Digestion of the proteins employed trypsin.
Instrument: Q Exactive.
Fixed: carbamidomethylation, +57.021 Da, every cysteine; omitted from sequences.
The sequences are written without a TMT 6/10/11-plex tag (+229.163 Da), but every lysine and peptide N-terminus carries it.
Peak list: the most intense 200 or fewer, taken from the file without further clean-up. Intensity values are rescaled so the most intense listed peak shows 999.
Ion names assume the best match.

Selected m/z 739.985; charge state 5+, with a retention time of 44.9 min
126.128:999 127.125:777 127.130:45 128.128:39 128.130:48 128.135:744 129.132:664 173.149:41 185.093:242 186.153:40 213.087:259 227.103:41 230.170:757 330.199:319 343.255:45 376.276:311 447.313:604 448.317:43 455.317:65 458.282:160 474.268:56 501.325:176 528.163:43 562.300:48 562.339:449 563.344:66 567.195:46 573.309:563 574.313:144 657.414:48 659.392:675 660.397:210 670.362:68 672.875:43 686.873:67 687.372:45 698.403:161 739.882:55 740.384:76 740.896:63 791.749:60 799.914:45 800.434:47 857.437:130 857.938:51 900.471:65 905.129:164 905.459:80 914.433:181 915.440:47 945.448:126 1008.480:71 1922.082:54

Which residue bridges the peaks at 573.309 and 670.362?
For a gap of 97.053, the match is proline (P), with residue mass 97.053.

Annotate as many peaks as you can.
126.128  reporter
127.125  reporter
230.170  tag ion
128.135  reporter
659.392  y4
129.132  reporter
447.313  y2
573.309  b3
562.339  y3
330.199  y4++
376.276  y1
213.087  DP internal
185.093  DP-CO internal
660.397  y4 M+1
914.433  b6
698.403  KPEN internal
458.282  b2
574.313  b3 M+1
857.437  b11++
670.362  b4
686.873  b8++
563.344  y3 M+1
455.317  KP internal
857.938  b11++ M+1
128.130  reporter
800.434  PEDTK internal
915.440  b6 M+1
799.914  b10++
687.372  b8++ M+1
127.130  reporter
343.255  b1
448.317  y2 M+1
227.103  PE internal
128.128  reporter

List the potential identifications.
IDDPEDTKPEDWDKPENIPDPDAK (99%)

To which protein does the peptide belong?
Calreticulin (calr3a, Q6PE26), residues 225 to 248.

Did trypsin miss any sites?
No, none.